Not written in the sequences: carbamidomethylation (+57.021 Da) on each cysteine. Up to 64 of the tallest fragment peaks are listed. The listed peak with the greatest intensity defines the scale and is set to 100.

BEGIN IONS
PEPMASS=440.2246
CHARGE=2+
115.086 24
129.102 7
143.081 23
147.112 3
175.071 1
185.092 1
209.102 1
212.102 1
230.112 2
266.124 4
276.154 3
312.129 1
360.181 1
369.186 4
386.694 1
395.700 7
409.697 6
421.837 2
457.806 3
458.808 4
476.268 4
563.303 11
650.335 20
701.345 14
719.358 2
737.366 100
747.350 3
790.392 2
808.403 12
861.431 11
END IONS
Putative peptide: AASSSSLEK (0.99)
PTMs: none | Elemental formula: C35H62N10O16 | Monoisotopic mass: 878.4345 Da | Mass error: +0.1 ppm | Explained intensity: 82% | Bonds covered: 7 of 8 | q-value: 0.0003 | Residues the ladder does not order: S6-L7
Explained peaks: 115.086 (a2) | 129.102 (y1-H2O) | 143.081 (b2) | 147.112 (y1) | 175.071 (internal SS) | 212.102 (b3-H2O) | 230.112 (b3) | 276.154 (y2) | 360.181 (y7-H2O++) | 369.186 (y7++) | 395.700 (y8-H2O++) | 476.268 (y4) | 563.303 (y5) | 650.335 (y6) | 719.358 (y7-H2O) | 737.366 (y7) | 790.392 (y8-H2O) | 808.403 (y8)

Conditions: Taxonomy: Mus musculus. Conditions of this sample: material: CD4+ effector T cells; extract: Strep-Tactin affinity purification of PD-1 complexes. Digestion: trypsin. The data come from Orbitrap Fusion Lumos. Where isotope peaks gave a fragment's charge, it was converted to its singly charged m/z.